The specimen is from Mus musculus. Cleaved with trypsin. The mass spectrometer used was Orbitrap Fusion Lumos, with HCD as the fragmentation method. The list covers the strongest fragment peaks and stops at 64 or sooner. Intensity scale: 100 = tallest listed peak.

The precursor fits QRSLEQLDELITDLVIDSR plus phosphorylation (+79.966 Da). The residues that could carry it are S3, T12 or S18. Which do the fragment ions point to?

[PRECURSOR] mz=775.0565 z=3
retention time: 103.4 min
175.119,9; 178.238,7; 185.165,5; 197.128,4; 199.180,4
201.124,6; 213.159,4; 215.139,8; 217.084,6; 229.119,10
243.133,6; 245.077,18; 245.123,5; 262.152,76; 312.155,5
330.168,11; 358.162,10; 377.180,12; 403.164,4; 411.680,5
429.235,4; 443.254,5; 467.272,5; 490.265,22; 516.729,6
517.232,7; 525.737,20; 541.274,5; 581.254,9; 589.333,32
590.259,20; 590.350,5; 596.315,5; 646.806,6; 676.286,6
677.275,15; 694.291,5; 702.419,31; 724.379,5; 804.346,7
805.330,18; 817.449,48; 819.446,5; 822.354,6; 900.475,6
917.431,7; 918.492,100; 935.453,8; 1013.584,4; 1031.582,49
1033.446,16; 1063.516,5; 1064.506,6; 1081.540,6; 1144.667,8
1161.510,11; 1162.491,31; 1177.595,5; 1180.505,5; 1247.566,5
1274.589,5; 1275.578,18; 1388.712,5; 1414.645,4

The site turns out to be S3: QRS[Phospho]LEQLDELITDLVIDSR. A fit to b8^2 at 525.737, y8 at 918.492 and y9 at 1031.582 is obtained with S3 and not with T12. Modification at S3 explains y2 at 262.152, y8 at 918.492 and y9 at 1031.582; modification at S18 does not.

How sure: secure, 99%
Ions assigned: 918.49 (y8), 262.15 (y2), 1031.58 (y9), 817.45 (y7), 589.33 (y5), 702.42 (y6), 1162.49 (b9-NH3), 490.27 (y4), 525.74 (b8^2), 590.26 (b9^2), 805.33 (b6-NH3), 1275.58 (b10-NH3), 245.08 (internal DE), 1033.45 (b8-NH3), 677.28 (b5-NH3), 377.18 (y3), 330.17 (internal ITD), 1161.51 (b9-H2O), 229.12 (internal LD), 358.16 (internal LDE), 581.25 (b9-H2O^2), 175.12 (y1), 935.45 (b7), 1144.67 (y10), 215.14 (internal IT), 804.35 (b6-H2O), 517.23 (b8-NH3^2), 917.43 (b7-H2O), 217.08 (internal TD), 243.13 (internal LE), 646.81 (b10^2), 822.35 (b6), 516.73 (b8-H2O^2), 676.29 (b5-H2O), 900.48 (y8-H2O), 201.12 (internal LD-CO), 1081.54 (b9-H3PO4), 411.68 (b6^2), 694.29 (b5), 467.27 (b4-H3PO4), 312.16 (internal ITD-H2O), 245.12 (y2-NH3), 1388.71 (y12), 1274.59 (b10-H2O), 596.32 (b5-H3PO4), 724.38 (b6-H3PO4), 443.25 (internal LITD), 185.17 (internal LV-CO), 541.27 (b9-H3PO4^2), 429.24 (internal TDLV), 1013.58 (y9-H2O), 197.13 (internal IT-H2O), 213.16 (internal LV), 403.16 (b6-NH3^2)